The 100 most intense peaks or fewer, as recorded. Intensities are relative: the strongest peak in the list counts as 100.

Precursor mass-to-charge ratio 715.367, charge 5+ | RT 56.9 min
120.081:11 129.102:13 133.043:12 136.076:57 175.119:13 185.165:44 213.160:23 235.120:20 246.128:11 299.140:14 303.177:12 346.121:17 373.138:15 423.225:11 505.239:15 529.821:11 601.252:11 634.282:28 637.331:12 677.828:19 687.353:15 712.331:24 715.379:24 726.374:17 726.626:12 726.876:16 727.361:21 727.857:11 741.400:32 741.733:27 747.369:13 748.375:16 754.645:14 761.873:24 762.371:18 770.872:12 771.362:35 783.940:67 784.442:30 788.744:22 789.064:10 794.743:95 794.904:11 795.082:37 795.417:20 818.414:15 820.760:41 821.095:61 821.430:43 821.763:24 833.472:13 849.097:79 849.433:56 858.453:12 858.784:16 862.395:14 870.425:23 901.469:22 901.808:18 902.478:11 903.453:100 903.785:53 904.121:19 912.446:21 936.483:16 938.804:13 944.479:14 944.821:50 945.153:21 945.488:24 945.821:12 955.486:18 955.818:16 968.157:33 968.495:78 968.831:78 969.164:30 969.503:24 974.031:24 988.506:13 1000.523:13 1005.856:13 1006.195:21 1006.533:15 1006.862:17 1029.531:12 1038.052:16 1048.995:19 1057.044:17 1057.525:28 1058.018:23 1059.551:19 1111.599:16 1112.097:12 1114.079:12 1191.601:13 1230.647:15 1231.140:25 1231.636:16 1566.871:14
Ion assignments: 968.831 is y24+++ 2nd isotope, 968.495 is y24+++ isotope, 821.095 is y20+++ isotope, 185.165 is a2, 821.430 is y20+++ 2nd isotope, 820.760 is y20+++, 968.157 is y24+++, 969.164 is y24+++ 3rd isotope, 1057.525 is y8, 1231.140 is y20++ isotope, 821.763 is y20+++ 3rd isotope, 213.160 is b2, 901.469 is y22+++, 1006.195 is y25+++ isotope, 901.808 is y22+++ isotope, 1006.862 is y25+++ 3rd isotope, 1057.044 is y17++, 858.784 is y21+++ isotope, 1231.636 is y20++ 2nd isotope, 1006.533 is y25+++ 2nd isotope, 1230.647 is y20++, 944.479 is y23+++, 1005.856 is y25+++, 175.119 is y1, 988.506 is y16++, 858.453 is y21+++, 133.043 is Imm-C(cam), 120.081 is Imm-F, 423.225 is y6++
Putative peptide: LVNAC[Carbamidomethyl]LAEELPHIHAFEQKTLTPDQWARER, probability 0.90
Molecular formula: C158H246N46O47S | Theoretical neutral mass: 3571.7994 Da | Explained intensity: 31% | Bonds covered: 12 of 29 | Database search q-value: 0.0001 | Protein: BolA-like protein 2 (BOLA2, Q9H3K6) | Protein positions: 55-84 | Precursor neutral mass: 3571.799 Da

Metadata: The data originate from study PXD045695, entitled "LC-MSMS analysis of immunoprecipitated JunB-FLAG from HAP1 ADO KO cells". The origin of the sample is Homo sapiens. Experimental condition: strain: HAP1; material: cells; genotype: ADO knockout, transfected with JUNB-FLAG plasmid; health: chronic myelogenous leukemia derived cell line; treatment: non-targeting control siRNA; dose: 25 nM siRNA; medium: IMDM; extract: JUNB-FLAG immunoprecipitation (Flag-Trap), Arg-C digest. Precursors were fragmented using HCD; instrument: Orbitrap Eclipse.